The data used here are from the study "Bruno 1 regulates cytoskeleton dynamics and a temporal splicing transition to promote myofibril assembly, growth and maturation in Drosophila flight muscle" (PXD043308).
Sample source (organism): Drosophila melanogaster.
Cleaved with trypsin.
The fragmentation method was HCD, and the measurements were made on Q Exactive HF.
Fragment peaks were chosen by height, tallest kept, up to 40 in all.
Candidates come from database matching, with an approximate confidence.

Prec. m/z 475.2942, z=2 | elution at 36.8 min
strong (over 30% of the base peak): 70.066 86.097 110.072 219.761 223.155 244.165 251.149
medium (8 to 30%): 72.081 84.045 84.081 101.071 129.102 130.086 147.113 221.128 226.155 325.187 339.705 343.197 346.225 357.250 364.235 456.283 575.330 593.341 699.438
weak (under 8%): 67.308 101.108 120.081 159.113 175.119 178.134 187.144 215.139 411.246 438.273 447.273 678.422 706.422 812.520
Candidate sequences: {"HILTQLPK": 0.99}
Mods: none
Calculated mass: 948.5757 Da
Mass error: -1.9 ppm
Bond coverage: 6 of 7
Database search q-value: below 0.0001
Species: Drosophila melanogaster
Precursor neutral mass: 948.574 Da
Explained peaks:
70.066 → Imm-P
84.045 → Imm-Q-NH3
84.081 → Imm-K-NH3
86.097 → Imm-L/I
101.071 → Imm-Q
101.108 → Imm-K
110.072 → Imm-H
129.102 → y1-H2O
130.086 → y1-NH3
147.113 → y1
187.144 → internal LT-CO
215.139 → internal LT
223.155 → a2
226.155 → y2-H2O
244.165 → y2
251.149 → b2
325.187 → internal LTQ-H2O
343.197 → internal LTQ
346.225 → b3-H2O
357.250 → y3
364.235 → b3
447.273 → b4-H2O
456.283 → internal ILTQ
575.330 → b5-H2O
593.341 → b5
699.438 → y6
706.422 → b6
812.520 → y7